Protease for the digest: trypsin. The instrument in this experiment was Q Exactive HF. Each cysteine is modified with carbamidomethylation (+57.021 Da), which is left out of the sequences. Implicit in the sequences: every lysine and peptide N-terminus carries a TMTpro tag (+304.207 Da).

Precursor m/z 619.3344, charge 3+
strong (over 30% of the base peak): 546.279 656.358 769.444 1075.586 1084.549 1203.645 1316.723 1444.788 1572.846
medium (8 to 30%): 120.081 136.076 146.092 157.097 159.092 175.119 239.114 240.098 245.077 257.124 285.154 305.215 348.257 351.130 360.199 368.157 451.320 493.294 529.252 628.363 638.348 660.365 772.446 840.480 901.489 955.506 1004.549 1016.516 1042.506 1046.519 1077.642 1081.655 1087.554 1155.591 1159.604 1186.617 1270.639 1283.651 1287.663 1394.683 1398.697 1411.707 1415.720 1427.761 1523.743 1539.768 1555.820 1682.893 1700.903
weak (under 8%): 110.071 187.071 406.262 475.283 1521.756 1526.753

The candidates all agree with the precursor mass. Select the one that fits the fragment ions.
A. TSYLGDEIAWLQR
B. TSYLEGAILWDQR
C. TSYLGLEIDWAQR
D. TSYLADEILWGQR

D

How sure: near certain
Matched peaks:
imm(Y) 136.08
imm(W) 159.09
y(1) 175.12
intact tag 305.22
y(3) 360.20
b(1) 406.26
b(2)-H2O 475.28
b(2) 493.29
y(4)-NH3 529.25
y(4) 546.28
a(3) 628.36
b(3)-H2O 638.35
b(3) 656.36
b(4) 769.44
y(6) 772.45
b(5) 840.48
y(7) 901.49
b(6) 955.51
y(8) 1016.52
b(7) 1084.55
y(9) 1087.55